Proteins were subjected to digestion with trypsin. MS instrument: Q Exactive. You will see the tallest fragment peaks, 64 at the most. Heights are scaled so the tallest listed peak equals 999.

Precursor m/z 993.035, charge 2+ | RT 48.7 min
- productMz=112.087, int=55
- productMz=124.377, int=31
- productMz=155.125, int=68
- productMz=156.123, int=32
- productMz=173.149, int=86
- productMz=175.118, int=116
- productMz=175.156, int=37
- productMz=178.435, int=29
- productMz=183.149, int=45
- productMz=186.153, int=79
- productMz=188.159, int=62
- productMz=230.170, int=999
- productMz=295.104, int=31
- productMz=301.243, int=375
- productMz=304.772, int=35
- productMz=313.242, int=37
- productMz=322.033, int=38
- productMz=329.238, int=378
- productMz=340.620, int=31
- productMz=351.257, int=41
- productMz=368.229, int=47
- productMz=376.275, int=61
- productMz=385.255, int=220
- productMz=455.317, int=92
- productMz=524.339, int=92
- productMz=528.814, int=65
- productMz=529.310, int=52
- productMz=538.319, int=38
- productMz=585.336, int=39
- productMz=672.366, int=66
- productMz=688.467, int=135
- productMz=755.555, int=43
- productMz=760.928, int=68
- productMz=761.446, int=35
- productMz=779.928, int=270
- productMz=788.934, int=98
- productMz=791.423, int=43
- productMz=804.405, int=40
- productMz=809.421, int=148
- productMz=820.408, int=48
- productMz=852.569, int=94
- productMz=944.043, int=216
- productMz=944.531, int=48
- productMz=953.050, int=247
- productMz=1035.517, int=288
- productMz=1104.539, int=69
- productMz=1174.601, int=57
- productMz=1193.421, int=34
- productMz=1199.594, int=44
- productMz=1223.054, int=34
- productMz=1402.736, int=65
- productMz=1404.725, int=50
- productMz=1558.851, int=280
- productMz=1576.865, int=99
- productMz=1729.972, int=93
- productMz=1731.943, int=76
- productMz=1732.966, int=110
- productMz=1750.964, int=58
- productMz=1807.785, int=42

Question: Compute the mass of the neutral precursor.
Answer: Applying (m/z − 1.00728) × 2 yields 1984.055 Da.

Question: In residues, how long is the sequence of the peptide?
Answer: Its length is 13 residues.

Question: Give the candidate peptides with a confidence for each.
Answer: [TMT6plex]-VPK[TMT6plex]S[Phospho]PEHSAEPIR
Probability correct: 0.99
Close rivals: n/a

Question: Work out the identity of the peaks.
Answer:
| m/z | ion |
|---|---|
| 112.09 | Imm-R-NH3 |
| 175.12 | y1 |
| 230.17 | intact tag |
| 301.24 | a1 |
| 329.24 | b1 |
| 368.23 | y3-NH3 |
| 385.26 | y3 |
| 455.32 | int PK[TMT6plex] |
| 585.34 | y5 |
| 672.37 | y6 |
| 755.56 | a3 |
| 779.93 | y12-H3PO4^2 |
| 809.42 | y7 |
| 820.41 | y12-NH3^2 |
| 852.57 | b4-H3PO4 |
| 944.04 | prec-H3PO4^2 |
| 1035.52 | y9 |
| 1104.54 | y10-H3PO4 |
| 1558.85 | y12-H3PO4 |

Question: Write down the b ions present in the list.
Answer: b1.

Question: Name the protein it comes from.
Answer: Kinase D-interacting substrate of 220 kDa (KIDINS220, Q9ULH0), residues 1552 to 1564.